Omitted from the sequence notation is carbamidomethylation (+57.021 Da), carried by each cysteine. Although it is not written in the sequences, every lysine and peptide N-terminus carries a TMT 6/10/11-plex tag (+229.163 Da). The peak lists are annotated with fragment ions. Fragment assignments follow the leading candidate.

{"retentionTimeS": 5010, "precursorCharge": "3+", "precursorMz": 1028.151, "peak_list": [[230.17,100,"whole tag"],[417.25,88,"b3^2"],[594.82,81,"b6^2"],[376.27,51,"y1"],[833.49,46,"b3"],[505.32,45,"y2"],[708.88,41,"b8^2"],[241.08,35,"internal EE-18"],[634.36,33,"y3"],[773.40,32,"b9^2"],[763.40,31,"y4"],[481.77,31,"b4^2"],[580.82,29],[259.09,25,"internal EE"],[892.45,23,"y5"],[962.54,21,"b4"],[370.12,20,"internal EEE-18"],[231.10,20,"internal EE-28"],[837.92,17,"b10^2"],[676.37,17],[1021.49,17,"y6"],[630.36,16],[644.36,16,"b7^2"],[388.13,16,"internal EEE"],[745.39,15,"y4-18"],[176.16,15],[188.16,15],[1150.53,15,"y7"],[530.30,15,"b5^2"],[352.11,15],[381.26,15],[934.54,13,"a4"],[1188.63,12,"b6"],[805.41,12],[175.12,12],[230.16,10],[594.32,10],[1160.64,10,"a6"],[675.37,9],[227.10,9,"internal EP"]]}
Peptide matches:
* MKDEPEVEEEEEEEEEEEK	0.99
Chemical formula: C120[13C]12H207N24[15N]3O54S; Monoisotopic mass: 3081.4316 Da; Intensity explained: 83%; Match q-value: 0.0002; Source protein: Kanadaptin (SLC4A1AP, Q9BWU0); Residues: 587-605; Organism: Homo sapiens; Order not shown by the fragments: M1-D3

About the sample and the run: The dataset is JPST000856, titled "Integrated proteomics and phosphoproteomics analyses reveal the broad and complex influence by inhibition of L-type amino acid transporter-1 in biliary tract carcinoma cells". Origin (species): Homo sapiens. Sample conditions: strain: KKU-213; material: biliary tract cancer cells; extract: whole proteome. Peptides were generated by digestion with trypsin. Data acquired on Q Exactive.